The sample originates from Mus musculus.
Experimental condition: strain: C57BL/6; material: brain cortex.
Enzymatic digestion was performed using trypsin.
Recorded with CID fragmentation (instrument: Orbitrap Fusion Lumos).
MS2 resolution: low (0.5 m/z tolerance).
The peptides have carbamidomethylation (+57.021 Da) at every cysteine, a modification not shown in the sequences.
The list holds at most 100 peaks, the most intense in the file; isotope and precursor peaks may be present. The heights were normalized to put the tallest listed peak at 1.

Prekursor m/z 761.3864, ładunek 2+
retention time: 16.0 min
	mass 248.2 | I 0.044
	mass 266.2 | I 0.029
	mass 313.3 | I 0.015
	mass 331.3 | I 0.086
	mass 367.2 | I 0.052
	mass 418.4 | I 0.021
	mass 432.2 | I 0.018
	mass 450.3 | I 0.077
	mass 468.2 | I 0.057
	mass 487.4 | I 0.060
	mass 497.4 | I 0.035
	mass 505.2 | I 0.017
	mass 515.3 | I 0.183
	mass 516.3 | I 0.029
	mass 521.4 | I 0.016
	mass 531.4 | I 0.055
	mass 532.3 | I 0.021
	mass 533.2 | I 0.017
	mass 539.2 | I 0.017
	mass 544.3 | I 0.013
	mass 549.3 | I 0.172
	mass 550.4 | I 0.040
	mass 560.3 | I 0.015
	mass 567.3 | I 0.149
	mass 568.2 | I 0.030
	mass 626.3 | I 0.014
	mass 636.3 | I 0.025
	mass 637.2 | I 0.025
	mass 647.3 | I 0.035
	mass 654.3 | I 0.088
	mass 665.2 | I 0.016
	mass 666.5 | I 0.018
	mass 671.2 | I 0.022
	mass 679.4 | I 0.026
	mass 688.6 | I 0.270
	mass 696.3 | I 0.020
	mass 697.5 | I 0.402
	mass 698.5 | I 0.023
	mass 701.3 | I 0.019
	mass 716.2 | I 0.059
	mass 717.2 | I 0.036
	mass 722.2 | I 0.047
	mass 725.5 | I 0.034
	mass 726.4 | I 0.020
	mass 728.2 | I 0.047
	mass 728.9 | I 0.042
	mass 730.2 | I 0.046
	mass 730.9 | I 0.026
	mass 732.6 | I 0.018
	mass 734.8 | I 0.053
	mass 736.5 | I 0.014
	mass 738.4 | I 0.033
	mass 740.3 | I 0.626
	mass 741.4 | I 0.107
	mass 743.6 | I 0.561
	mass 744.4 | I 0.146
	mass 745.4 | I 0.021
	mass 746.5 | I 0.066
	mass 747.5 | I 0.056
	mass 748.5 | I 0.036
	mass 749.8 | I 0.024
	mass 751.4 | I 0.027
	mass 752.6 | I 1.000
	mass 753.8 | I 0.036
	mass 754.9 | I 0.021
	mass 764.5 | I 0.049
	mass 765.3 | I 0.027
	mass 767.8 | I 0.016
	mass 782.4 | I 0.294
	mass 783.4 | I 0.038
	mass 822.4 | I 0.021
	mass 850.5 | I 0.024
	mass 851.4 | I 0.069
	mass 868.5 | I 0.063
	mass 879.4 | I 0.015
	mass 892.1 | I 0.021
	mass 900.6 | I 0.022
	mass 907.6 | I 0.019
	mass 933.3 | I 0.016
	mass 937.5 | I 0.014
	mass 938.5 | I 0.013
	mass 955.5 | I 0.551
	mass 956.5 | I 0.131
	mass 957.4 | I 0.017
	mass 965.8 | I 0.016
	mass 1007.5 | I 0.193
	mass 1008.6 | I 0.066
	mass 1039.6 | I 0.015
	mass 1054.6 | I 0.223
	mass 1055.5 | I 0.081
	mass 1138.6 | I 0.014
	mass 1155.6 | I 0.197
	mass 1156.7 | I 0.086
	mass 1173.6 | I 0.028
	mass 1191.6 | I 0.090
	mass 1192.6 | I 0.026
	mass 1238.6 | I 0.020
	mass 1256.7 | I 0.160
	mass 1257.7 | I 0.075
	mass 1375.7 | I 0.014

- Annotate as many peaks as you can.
  * 331.3 = y3
* 418.4 = y4
* 515.3 = y5
* 740.3 = y7
* 868.5 = y8
* 955.5 = y9
* 1054.6 = y10
* 1155.6 = y11
* 1256.7 = y12
* 697.5 = y13^2
* 266.2 = b3
* 367.2 = b4
* 468.2 = b5
* 567.3 = b6
* 654.3 = b7
* 782.4 = b8
* 1007.5 = b10
* 1191.6 = b12
* 497.4 = y5-H2O
* 850.5 = y8-H2O
* 1238.6 = y12-H2O
* 248.2 = b3-H2O
* 450.3 = b5-H2O
* 549.3 = b6-H2O
* 636.3 = b7-H2O
* 1173.6 = b12-H2O
* 688.6 = b14^2 or y13-H2O^2
* 752.6 = precursor-H2O^2
* 516.3 = y5 M+1
* 550.4 = b6-H2O M+1
* 568.2 = b6 M+1
* 741.4 = y7 M+1
* 783.4 = b8 M+1
* 956.5 = y9 M+1
* 1008.6 = b10 M+1
* 1055.5 = y10 M+1
* 1156.7 = y11 M+1
* 1192.6 = b12 M+1
* 1257.7 = y12 M+1

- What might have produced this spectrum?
  GAHTTVSQPQPSPSK (confidence 99%)

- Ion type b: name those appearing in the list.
  b3, b4, b5, b6, b7, b8, b10 and b12.